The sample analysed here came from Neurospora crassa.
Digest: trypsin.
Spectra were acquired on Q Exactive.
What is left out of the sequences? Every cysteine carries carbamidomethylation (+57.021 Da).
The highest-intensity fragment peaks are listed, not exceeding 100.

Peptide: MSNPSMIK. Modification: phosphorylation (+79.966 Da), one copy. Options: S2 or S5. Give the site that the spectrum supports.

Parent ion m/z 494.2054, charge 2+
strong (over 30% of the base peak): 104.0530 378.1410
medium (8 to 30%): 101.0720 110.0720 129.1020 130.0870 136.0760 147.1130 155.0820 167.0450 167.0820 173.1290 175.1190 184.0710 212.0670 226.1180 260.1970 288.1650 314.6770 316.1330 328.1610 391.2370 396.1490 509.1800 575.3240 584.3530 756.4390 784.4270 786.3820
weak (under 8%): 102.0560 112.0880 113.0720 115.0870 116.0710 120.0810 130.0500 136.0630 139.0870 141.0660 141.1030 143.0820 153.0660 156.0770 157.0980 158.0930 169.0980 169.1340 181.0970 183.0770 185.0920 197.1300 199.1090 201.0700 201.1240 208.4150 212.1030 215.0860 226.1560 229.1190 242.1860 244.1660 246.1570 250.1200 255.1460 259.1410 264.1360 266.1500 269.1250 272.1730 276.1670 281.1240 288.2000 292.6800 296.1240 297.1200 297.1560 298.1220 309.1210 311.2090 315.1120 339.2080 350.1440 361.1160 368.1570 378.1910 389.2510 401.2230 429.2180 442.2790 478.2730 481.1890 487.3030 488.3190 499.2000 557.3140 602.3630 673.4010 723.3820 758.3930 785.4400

The modification is on S2: MS(ph)NPSMIK. A fit to y5^2 at 288.1650, y4 at 478.2730 and y5 at 575.3240 is obtained with S2 and not with S5.

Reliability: 99%
Peak labels: {"104.0530": "imm M", "129.1020": "y1-H2O", "130.0870": "y1-NH3", "147.1130": "y1", "201.0700": "b2-H3PO4", "242.1860": "y2-H2O", "260.1970": "y2", "288.1650": "y5^2", "298.1220": "int PSM-H2O", "315.1120": "b3-H3PO4", "316.1330": "int PSM", "391.2370": "y3", "429.2180": "int PSMI", "478.2730": "y4", "499.2000": "b5-H3PO4", "557.3140": "y5-H2O", "575.3240": "y5", "758.3930": "y7-H3PO4"}